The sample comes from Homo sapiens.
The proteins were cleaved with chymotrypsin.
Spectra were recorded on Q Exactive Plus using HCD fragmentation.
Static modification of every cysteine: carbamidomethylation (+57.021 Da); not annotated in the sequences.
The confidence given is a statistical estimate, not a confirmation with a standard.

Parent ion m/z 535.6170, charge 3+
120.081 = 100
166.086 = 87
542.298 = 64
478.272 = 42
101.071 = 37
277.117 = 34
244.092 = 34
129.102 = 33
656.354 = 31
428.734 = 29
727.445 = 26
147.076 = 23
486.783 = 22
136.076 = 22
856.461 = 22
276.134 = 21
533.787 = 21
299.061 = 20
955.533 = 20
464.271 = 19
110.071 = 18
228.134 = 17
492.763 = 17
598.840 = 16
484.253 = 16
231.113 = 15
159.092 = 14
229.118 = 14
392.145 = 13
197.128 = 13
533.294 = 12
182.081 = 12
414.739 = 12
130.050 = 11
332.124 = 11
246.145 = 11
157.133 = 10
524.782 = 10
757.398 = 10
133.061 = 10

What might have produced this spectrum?
SRKQQEVVQIDQF - 0.99

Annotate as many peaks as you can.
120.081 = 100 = imm. F
166.086 = 87 = y1+
542.298 = 64 = b9++
478.272 = 42 = b8++
101.071 = 37 = imm. Q
277.117 = 34 = y2-NH3+
244.092 = 34 = int(DQ)
129.102 = 33 = none
656.354 = 31 = b11++
428.734 = 29 = b7++
727.445 = 26 = none
147.076 = 23 = none
486.783 = 22 = none
136.076 = 22 = none
856.461 = 22 = b7+
276.134 = 21 = y2-H2O+
533.787 = 21 = b9-NH3++
299.061 = 20 = none
955.533 = 20 = b8+
464.271 = 19 = none
110.071 = 18 = none
228.134 = 17 = int(VQ)
492.763 = 17 = none
598.840 = 16 = b10++
484.253 = 16 = none
231.113 = 15 = none
159.092 = 14 = none
229.118 = 14 = int(EV)
392.145 = 13 = y3-NH3+
197.128 = 13 = none
533.294 = 12 = b9-H2O++
182.081 = 12 = none
414.739 = 12 = none
130.050 = 11 = none
332.124 = 11 = none
246.145 = 11 = none
157.133 = 10 = none
524.782 = 10 = none
757.398 = 10 = b6+
133.061 = 10 = none